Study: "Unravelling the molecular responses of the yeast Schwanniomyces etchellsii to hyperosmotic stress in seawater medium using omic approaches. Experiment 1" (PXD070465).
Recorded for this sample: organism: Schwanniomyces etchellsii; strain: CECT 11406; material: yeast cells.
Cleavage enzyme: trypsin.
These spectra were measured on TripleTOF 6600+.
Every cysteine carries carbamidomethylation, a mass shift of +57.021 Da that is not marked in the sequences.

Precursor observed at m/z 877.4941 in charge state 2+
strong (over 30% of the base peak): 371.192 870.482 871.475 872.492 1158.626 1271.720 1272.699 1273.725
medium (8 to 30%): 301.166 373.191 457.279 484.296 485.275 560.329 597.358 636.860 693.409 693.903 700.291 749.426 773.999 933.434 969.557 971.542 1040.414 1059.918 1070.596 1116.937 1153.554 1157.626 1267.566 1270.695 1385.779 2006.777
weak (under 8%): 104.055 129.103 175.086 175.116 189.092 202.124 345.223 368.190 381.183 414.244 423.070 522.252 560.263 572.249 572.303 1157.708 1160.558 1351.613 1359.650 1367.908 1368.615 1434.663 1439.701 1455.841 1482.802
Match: DLAAIISTVPVDQQKR
Reliability: 0.90
Formula: C76H132N22O25
Precursor error: +0.1 ppm
Intensity explained: 22%
Stretches of unproven order: D1-A4, P10-K15
Peak assignments: 371.192: b4, 870.482: y7, 1070.596: y9, 969.557: y8, 485.275: y8++, 1157.626: y10, 1270.695: y11, 597.358: b6, 175.116: y1, 414.244: y3-NH3